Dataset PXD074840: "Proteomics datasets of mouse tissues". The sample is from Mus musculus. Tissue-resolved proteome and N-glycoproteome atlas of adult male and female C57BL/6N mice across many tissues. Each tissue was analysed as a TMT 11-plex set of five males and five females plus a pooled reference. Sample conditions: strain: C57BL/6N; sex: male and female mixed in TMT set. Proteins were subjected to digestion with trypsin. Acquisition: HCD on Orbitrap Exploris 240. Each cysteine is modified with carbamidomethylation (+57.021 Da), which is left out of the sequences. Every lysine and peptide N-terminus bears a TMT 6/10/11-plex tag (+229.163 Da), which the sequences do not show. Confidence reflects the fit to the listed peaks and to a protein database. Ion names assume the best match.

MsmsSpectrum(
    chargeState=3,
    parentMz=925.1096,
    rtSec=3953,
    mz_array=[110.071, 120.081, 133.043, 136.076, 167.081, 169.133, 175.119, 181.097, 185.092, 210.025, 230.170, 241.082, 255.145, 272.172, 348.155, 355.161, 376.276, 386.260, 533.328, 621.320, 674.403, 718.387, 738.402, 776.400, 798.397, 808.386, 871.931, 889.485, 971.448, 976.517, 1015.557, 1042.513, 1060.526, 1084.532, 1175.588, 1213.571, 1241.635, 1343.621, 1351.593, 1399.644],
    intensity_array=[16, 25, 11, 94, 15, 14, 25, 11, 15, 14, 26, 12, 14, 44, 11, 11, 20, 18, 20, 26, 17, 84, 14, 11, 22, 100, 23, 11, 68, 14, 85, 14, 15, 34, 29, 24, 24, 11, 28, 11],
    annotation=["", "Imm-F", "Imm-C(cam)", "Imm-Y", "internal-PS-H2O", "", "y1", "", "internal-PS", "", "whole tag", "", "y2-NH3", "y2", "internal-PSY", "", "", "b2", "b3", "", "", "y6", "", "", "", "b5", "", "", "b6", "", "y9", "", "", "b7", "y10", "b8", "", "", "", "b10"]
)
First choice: GVFCDYLEEGAQCPSLPSYVPR (very strong)
Molecular formula: C120[13C]4H186N29[15N]O38S2; Precursor mass error: -0.7 ppm; Backbone bonds with an ion: 12 of 21; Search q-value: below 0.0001; From protein: UDP-glucuronosyltransferase 1A9 (Ugt1a9, Q62452); Observed mass: 2772.307 Da